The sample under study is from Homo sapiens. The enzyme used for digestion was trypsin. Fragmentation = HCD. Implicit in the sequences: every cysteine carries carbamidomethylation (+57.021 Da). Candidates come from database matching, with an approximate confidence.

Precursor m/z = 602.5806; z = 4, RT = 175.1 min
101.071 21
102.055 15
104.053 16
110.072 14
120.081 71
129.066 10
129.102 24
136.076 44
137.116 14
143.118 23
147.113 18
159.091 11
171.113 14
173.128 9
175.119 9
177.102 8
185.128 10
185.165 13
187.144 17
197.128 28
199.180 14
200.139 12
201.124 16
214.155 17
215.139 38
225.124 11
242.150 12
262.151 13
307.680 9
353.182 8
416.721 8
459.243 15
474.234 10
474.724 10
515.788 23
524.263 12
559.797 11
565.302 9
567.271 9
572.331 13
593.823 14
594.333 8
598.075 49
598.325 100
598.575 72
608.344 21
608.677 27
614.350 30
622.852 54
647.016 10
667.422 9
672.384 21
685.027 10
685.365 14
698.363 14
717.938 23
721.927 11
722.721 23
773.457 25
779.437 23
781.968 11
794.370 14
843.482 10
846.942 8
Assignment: QLLDDHKDVVTLLAEGLRESR
Reliability: 0.99
Modifications: none; Molecular formula: C103H175N31O35; Intensity explained: 64%
Fragment annotation:
- 101.07: a1
- 102.06: E immonium
- 110.07: H immonium
- 143.12: internal GL-CO
- 171.11: internal GL
- 173.13: internal VT-CO
- 175.12: y1
- 185.13: internal LA
- 187.14: internal TL-CO
- 197.13: internal TL-H2O
- 201.12: internal VT
- 214.16: a2
- 215.14: internal TL
- 225.12: b2-NH3
- 242.15: b2
- 262.15: y2
- 416.72: b7-H2O(2+)
- 459.24: y8(2+)
- 474.23: b8-H2O(2+)
- 474.72: b8-NH3(2+)
- 515.79: y9(2+)
- 524.26: b9-NH3(2+)
- 567.27: b5-H2O
- 572.33: y10(2+)
- 598.08: p-H2O(4+)
- 598.33: p-NH3(4+)
- 598.58: p-NH3(4+)+i
- 608.34: y16(3+)
- 608.68: y16(3+)+i
- 622.85: y11(2+)
- 672.38: y12(2+)
- 685.03: y18(3+)
- 685.37: y18(3+)+i
- 721.93: y13(2+)
- 722.72: y19(3+)
- 779.44: y14(2+)
- 843.48: y15(2+)